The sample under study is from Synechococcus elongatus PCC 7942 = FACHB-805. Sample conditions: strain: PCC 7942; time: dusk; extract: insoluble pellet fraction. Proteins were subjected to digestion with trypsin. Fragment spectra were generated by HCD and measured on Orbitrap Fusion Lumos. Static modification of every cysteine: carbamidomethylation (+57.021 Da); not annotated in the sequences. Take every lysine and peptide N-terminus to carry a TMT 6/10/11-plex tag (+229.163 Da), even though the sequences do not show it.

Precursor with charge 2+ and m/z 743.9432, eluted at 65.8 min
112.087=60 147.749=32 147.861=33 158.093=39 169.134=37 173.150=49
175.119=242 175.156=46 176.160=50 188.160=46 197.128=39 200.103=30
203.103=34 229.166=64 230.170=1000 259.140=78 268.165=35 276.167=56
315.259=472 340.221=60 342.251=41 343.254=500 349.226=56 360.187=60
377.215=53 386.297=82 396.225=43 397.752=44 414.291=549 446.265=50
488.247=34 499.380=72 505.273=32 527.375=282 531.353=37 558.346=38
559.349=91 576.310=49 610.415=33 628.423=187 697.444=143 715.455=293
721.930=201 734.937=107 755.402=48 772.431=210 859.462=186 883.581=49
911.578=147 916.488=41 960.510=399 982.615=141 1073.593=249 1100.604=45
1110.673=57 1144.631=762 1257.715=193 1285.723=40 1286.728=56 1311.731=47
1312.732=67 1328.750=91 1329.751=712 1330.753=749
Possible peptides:
1. IAITSPVAQTTR (confidence 0.99)
Modified residues: only the fixed ones; Precursor mass error: +0.0 ppm; Intensity explained: 70%; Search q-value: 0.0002; From protein: GTPase Era (era, Q31RX7); Position in protein: 42-53; Precursor neutral mass: 1485.872 Da
Fragment ions: tag ion (230.170) | y11 (1144.631) | b2 (414.291) | b1 (343.254) | a1 (315.259) | y9 (960.510) | b5 (715.455) | b3 (527.375) | y10 (1073.593) | y1 (175.119) | y7 (772.431) | b4 (628.423) | y8 (859.462) | b7 (911.578) | b5-H2O (697.444) | b8 (982.615) | parent-H2O++ (734.937) | a2 (386.297) | y2-NH3 (259.140) | a3 (499.380) | y3-NH3 (360.187) | imm R-NH3 (112.087) | b9 (1110.673) | y2 (276.167) | y3 (377.215) | y5 (576.310) | a7 (883.581) | y7-NH3 (755.402) | int. PVAQ (396.225) | int. PV (197.128) | y1-NH3 (158.093) | int. PV-CO (169.134) | int. PVA (268.165) | int. TT (203.103) | y4-NH3 (488.247) | b4-H2O (610.415) | y4 (505.273) | int. AQ (200.103)